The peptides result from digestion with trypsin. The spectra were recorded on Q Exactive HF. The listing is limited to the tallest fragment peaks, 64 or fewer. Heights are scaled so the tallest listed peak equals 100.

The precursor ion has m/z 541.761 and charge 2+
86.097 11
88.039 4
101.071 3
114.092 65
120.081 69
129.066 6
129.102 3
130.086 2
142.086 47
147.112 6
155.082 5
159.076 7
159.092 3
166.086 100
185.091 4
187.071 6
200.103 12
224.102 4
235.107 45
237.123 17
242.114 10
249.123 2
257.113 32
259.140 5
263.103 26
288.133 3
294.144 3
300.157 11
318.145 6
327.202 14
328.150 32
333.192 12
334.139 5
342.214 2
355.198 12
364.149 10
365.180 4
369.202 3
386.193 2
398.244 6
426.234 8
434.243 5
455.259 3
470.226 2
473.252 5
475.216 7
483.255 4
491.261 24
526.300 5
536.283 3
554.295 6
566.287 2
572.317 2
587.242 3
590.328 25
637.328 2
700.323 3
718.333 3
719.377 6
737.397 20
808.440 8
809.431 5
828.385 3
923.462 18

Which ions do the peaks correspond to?
ion	m/z
L/I immonium	86.097
a1	88.039
F immonium	120.081
y1	166.086
int(AGA)	200.103
int(PSG-H2O)	224.102
a2	235.107
y2	237.123
int(PSG)	242.114
b2	263.103
y3	294.144
int(PSGI)	355.198
b3	364.149
y4	365.180
int(PSGIA)	426.234
int(PSGIAG)	483.255
b6-H2O	587.242
b7-H2O	700.323
b7	718.333
y8	719.377
b9-H2O	828.385

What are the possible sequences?
DFTPSGIAGAF [confident]

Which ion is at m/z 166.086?
The peak at m/z 166.086 comes from y1, that is, the last residue (F), charge 1+.

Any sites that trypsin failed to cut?
No.

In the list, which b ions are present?
b2, b3 and b7.